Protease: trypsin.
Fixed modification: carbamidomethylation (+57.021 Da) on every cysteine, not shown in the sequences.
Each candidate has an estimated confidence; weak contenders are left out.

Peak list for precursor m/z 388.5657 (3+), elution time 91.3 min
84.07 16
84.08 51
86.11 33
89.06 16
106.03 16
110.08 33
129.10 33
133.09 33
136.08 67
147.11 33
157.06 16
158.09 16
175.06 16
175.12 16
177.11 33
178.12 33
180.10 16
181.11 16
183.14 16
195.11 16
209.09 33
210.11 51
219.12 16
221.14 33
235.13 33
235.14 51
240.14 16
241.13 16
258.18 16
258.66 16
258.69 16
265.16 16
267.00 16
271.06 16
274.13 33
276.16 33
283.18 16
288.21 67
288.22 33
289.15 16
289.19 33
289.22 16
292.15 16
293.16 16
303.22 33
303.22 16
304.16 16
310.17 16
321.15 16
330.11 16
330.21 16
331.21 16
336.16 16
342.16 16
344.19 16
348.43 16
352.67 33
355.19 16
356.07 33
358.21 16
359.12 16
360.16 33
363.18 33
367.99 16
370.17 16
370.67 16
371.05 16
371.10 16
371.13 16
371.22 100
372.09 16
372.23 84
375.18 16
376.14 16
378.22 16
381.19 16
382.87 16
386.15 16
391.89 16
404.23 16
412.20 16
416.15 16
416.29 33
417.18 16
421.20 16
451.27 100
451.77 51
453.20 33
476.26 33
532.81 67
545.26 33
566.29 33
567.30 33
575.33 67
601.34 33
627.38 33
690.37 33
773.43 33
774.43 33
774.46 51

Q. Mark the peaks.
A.
158.09 → y1-NH3
175.12 → y1
235.14 → a2
258.18 → y4^2
303.22 → y2
378.22 → y6-H2O^2
416.29 → y3
451.27 → y7^2
451.77 → y7^2 isotope
532.81 → y8^2
627.38 → y5-NH3
773.43 → y6
774.43 → y6 isotope

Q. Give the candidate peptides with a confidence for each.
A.
1) VYKEEVIKR (0.99)

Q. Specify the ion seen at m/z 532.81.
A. m/z 532.81 is y8^2: the last 8 residues (YKEEVIKR), charge 2+.

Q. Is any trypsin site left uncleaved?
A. 2, on the C-terminal side of K3 and K8.

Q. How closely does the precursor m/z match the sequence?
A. Error +3.7 ppm vs. calculated m/z 388.5643.